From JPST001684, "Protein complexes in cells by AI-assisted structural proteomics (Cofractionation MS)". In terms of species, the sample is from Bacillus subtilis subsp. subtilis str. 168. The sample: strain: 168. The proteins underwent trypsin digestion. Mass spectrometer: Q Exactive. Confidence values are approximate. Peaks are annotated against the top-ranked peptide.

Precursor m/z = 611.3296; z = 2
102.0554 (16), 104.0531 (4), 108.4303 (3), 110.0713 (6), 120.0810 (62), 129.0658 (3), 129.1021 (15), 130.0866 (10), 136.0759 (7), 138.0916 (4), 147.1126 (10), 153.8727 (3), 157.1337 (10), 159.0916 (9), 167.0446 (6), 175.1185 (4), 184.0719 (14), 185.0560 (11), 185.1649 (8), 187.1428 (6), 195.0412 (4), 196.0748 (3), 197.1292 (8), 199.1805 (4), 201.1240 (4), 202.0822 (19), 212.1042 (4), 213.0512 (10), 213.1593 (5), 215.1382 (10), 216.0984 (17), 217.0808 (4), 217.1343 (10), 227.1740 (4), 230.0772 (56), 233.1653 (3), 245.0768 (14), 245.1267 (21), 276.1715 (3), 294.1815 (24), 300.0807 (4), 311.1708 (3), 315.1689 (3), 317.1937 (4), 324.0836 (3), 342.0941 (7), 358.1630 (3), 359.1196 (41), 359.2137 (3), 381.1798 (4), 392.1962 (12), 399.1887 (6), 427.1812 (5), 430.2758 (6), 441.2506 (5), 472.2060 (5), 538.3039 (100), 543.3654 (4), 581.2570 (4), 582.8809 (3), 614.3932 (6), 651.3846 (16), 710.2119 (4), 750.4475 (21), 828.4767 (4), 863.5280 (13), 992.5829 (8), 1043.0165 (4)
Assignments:
| m/z | ion |
|---|---|
| 147.1126 | y1 +K |
| 294.1815 | y2 +F |
| 441.2506 | y3 +F |
| 538.3039 | y4 +P |
| 651.3846 | y5 +L |
| 750.4475 | y6 +V |
| 863.5280 | y7 +I |
| 992.5829 | y8 +E |
| 230.0772 | b2 +ND |
| 359.1196 | b3 +E |
| 472.2060 | b4 +I |
| 129.1021 | y1-H2O |
| 130.0866 | y1-NH3 |
| 276.1715 | y2-H2O |
| 213.0512 | b2-NH3 |
| 342.0941 | b3-NH3 |
| 202.0822 | a2 |
| 185.1649 | int. IV-CO |
| 213.1593 | int. IV |
| 217.0808 | int. DE-CO |
| 217.1343 | int. PF-CO |
| 245.0768 | int. DE |
| 245.1267 | int. PF |
| 358.1630 | int. DEI |
| 392.1962 | int. PFF |
| 102.0554 | Imm-E |
| 120.0810 | Imm-F |
Possible peptides:
1. NDEIVLPFFK (confident)
Mods: none
Theoretical neutral mass: 1220.6441 Da
Intensity explained: 70%
Backbone bonds with an ion: 8 of 9
Neutral mass: 1220.645 Da
Stretches of unproven order: N1-D2